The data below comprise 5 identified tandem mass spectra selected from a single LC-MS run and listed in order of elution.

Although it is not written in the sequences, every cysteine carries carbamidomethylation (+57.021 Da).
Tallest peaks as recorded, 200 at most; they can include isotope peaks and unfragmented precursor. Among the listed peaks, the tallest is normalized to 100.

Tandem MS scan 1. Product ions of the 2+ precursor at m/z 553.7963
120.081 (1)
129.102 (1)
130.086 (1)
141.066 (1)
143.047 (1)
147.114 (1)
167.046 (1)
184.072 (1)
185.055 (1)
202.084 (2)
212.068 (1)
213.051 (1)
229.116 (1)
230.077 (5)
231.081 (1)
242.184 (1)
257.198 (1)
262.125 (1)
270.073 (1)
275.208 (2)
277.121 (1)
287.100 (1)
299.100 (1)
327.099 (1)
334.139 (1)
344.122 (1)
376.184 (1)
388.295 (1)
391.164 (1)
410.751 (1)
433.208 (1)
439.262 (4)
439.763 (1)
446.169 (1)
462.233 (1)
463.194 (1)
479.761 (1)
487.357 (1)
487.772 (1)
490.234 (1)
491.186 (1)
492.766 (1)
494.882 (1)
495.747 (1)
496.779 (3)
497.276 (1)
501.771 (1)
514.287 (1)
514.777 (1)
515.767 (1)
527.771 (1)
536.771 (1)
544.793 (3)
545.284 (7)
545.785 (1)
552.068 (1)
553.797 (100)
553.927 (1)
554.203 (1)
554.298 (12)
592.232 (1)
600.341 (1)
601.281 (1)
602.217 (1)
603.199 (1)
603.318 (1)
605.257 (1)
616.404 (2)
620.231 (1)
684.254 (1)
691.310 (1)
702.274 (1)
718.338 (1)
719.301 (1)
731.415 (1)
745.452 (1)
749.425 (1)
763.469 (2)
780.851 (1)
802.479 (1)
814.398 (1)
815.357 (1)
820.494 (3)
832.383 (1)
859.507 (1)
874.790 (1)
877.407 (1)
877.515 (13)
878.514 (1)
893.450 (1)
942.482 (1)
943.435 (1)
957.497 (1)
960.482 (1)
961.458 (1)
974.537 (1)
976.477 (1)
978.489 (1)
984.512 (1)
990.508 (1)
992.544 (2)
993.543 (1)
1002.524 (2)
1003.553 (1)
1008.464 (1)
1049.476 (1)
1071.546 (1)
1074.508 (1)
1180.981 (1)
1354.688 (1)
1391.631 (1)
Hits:
#1 NDGGFEVIKK | 99%
Share of listed intensity explained: 92%
Assigned peaks: [(120.08, "F immonium"), (129.10, "y1-H2O"), (130.09, "y1-NH3"), (147.11, "y1"), (202.08, "a2"), (212.07, "b2-H2O"), (213.05, "b2-NH3"), (230.08, "b2"), (231.08, "b2 M+1"), (257.20, "y2-H2O"), (270.07, "b3-NH3"), (275.21, "y2"), (277.12, "int FE"), (287.10, "b3"), (327.10, "b4-NH3"), (334.14, "int GFE"), (344.12, "b4"), (388.30, "y3"), (391.16, "int GGFE"), (410.75, "y7++"), (433.21, "int GFEV"), (439.26, "y8++"), (439.76, "y8++ M+1"), (463.19, "a5"), (487.36, "y4"), (487.77, "y9-H2O++"), (491.19, "b5"), (496.78, "y9++"), (497.28, "y9++ M+1"), (544.79, "precursor-H2O++"), (545.28, "precursor-NH3++"), (545.79, "precursor-NH3++ M+1"), (553.80, "precursor++"), (554.30, "precursor++ M+1"), (602.22, "b6-H2O"), (603.20, "b6-NH3"), (616.40, "y5"), (620.23, "b6"), (691.31, "a7"), (702.27, "b7-NH3"), (719.30, "b7"), (745.45, "y6-H2O"), (763.47, "y6"), (802.48, "y7-H2O"), (815.36, "b8-NH3"), (820.49, "y7"), (832.38, "b8"), (859.51, "y8-H2O"), (877.52, "y8"), (878.51, "y8 M+1"), (942.48, "b9-H2O"), (960.48, "b9"), (974.54, "y9-H2O"), (992.54, "y9"), (993.54, "y9 M+1")]

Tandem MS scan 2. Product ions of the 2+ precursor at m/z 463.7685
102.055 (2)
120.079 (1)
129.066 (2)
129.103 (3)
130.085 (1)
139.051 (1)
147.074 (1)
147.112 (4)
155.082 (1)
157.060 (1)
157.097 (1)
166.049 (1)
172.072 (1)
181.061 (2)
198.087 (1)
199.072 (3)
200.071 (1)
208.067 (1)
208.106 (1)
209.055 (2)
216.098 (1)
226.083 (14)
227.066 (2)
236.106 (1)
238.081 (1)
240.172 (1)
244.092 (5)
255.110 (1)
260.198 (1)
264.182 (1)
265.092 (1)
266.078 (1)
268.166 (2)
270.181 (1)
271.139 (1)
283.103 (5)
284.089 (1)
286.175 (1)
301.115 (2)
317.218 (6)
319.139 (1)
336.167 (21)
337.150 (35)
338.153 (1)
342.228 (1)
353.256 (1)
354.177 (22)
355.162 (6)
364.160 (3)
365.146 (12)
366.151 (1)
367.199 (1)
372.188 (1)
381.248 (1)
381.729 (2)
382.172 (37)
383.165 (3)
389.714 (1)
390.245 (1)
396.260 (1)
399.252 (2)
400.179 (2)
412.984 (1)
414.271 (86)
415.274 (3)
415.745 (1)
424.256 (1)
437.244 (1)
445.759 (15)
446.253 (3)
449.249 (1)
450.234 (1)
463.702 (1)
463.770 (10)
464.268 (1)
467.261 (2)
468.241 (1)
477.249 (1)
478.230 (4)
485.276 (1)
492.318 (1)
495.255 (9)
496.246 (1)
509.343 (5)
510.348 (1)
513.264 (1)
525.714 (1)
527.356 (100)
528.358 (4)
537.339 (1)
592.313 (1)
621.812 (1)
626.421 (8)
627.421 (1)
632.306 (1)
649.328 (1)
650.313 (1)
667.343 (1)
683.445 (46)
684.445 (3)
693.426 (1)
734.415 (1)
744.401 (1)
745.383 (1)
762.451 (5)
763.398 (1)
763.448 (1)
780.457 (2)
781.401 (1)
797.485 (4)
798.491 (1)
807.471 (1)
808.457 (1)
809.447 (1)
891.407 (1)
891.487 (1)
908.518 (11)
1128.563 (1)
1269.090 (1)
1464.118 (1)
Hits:
#1 ENGVLPGIK | 99%
Share of listed intensity explained: 68%
Assigned peaks: [(102.06, "a1"), (129.10, "y1-H2O"), (130.09, "y1-NH3"), (147.11, "y1"), (155.08, "int PG"), (157.10, "int GV"), (172.07, "int NG"), (216.10, "a2"), (226.08, "b2-H2O"), (227.07, "b2-NH3"), (244.09, "b2"), (260.20, "y2"), (264.18, "y5++"), (268.17, "int LPG"), (270.18, "int GVL"), (271.14, "int NGV"), (283.10, "b3-H2O"), (284.09, "b3-NH3"), (301.12, "b3"), (317.22, "y3"), (342.23, "y7++"), (372.19, "a4"), (381.25, "int LPGI"), (382.17, "b4-H2O"), (396.26, "y4-H2O"), (399.25, "y8++"), (400.18, "b4"), (414.27, "y4"), (415.27, "y4 M+1"), (463.77, "precursor++"), (464.27, "precursor++ M+1"), (495.26, "b5-H2O"), (496.25, "b5-NH3"), (513.26, "b5"), (527.36, "y5"), (528.36, "y5 M+1"), (592.31, "b6-H2O"), (626.42, "y6"), (627.42, "y6 M+1"), (649.33, "b7-H2O"), (650.31, "b7-NH3"), (667.34, "b7"), (683.45, "y7"), (684.45, "y7 M+1"), (763.40, "b8-NH3"), (780.46, "y8-NH3"), (797.49, "y8"), (798.49, "y8 M+1")]

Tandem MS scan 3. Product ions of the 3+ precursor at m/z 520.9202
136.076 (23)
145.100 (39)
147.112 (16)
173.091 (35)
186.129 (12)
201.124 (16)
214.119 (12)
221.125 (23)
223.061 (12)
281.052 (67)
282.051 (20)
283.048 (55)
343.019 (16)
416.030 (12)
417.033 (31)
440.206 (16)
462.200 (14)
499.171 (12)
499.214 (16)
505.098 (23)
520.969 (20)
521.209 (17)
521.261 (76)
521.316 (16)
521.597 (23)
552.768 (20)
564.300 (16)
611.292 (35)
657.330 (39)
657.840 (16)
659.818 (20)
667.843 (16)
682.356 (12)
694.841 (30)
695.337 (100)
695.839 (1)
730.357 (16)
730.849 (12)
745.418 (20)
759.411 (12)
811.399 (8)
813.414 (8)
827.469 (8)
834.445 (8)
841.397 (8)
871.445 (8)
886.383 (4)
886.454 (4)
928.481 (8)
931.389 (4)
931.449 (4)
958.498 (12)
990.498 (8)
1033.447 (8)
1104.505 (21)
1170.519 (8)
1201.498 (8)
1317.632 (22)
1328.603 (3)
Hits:
#1 TAANVNDMFHEIAK | 90%
Share of listed intensity explained: 20%
Assigned peaks: [(145.10, "a2"), (147.11, "y1"), (173.09, "b2"), (201.12, "y2-NH3"), (440.21, "b5-NH3"), (552.77, "y9++"), (694.84, "y12++"), (730.36, "y13++"), (1104.51, "y9"), (1317.63, "y11")]

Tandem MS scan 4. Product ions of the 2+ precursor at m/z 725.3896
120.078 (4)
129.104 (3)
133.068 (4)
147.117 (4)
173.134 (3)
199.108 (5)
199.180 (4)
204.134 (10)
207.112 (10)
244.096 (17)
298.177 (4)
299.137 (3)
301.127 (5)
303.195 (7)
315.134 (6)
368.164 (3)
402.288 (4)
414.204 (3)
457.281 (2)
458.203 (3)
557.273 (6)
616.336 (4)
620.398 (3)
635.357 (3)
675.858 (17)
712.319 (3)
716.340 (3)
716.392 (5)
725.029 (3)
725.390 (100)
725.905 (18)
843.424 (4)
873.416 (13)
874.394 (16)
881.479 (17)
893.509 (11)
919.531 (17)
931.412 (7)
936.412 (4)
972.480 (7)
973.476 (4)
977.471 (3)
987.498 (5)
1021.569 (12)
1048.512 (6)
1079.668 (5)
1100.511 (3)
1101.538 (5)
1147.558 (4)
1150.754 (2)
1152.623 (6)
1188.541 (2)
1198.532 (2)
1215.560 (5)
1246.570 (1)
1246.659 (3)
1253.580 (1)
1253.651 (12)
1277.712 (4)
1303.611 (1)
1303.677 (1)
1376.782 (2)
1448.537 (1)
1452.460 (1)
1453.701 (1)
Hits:
#1 VPTMQTATFAVVGK | 99%
Share of listed intensity explained: 44%
Assigned peaks: [(120.08, "F immonium"), (129.10, "y1-H2O"), (204.13, "y2"), (298.18, "b3"), (557.27, "b5"), (675.86, "y13++"), (716.39, "precursor-H2O++"), (725.39, "precursor++"), (893.51, "y9"), (977.47, "b9"), (1021.57, "y10"), (1048.51, "b10"), (1152.62, "y11"), (1246.66, "b12"), (1253.65, "y12"), (1303.68, "b13")]

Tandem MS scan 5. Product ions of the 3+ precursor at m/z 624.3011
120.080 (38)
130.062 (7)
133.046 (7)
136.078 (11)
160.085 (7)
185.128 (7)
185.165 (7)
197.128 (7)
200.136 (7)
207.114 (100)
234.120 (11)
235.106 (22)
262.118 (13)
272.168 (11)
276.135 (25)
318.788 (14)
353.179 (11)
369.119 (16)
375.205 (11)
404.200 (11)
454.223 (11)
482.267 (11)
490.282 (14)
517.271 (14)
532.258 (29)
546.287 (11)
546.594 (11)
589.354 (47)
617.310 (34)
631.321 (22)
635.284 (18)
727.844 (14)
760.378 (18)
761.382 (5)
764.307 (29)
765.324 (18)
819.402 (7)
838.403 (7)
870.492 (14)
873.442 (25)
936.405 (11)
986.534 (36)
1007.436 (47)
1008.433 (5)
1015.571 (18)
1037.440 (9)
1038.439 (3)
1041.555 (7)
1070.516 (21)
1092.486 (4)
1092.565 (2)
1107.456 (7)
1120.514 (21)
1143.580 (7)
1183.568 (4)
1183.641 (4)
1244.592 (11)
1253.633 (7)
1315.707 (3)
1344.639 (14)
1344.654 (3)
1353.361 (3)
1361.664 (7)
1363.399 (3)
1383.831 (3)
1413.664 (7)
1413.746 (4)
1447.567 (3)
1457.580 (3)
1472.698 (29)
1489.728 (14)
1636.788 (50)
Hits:
#1 SFFQQIISGVEYCHR | 99%
Share of listed intensity explained: 43%
Assigned peaks: [(120.08, "F immonium"), (136.08, "Y immonium"), (207.11, "a2"), (235.11, "b2"), (276.14, "int FQ"), (617.31, "y10++"), (635.28, "y4"), (764.31, "y5"), (1007.44, "y8"), (1008.43, "y8 M+1"), (1120.51, "y9"), (1344.64, "y11-NH3"), (1361.66, "y11"), (1472.70, "y12-NH3"), (1489.73, "y12"), (1636.79, "y13")]

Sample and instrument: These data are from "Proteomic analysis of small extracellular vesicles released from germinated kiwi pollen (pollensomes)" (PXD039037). The sample was sourced from Actinidia chinensis. Sample details: material: extracellular vesicles from pollen; treatment: germinated pollen; medium: germination medium (10% sucrose, boric acid, calcium nitrate). For digestion, trypsin was used. These spectra were measured on TripleTOF 6600.